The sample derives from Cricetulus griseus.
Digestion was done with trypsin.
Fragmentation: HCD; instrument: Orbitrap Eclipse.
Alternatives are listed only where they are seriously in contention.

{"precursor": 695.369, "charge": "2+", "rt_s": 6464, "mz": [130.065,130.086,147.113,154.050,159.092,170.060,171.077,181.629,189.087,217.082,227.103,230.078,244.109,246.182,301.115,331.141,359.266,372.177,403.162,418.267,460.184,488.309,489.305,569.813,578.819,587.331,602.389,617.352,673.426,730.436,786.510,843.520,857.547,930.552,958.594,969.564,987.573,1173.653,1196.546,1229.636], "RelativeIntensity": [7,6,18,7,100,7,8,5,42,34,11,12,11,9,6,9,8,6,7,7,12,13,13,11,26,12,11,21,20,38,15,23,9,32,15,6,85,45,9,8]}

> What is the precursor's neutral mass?
Take the m/z, subtract 1.00728, multiply what remains by 2, and you get 1388.723 Da.

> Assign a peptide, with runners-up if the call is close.
SEWGSLLEELVK, 99%

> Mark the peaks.
y1 (147.113), y2 (246.182), y3 (359.266), y4 (488.309), y5 (617.352), y6 (730.436), y7 (843.520), y8 (930.552), y9 (987.573), y10 (1173.653), y10²⁺ (587.331), b2 (217.082), b3 (403.162), b4 (460.184), y1-NH3 (130.086), y9-H2O (969.564), y10-NH3²⁺ (578.819), a2 (189.087), int WG (244.109), int WGS (331.141), int LEE (372.177), imm(W) (159.092)
Looks chimeric with: NDANPETHAFVTSPEIVTALAIAGTLK/4 at m/z 695.87, with b2 (230.078), b3 (301.115), y4 (418.267), y5 (489.305), y6 (602.389), y7 (673.426), y8 (786.510), y9 (857.547), y10 (958.594)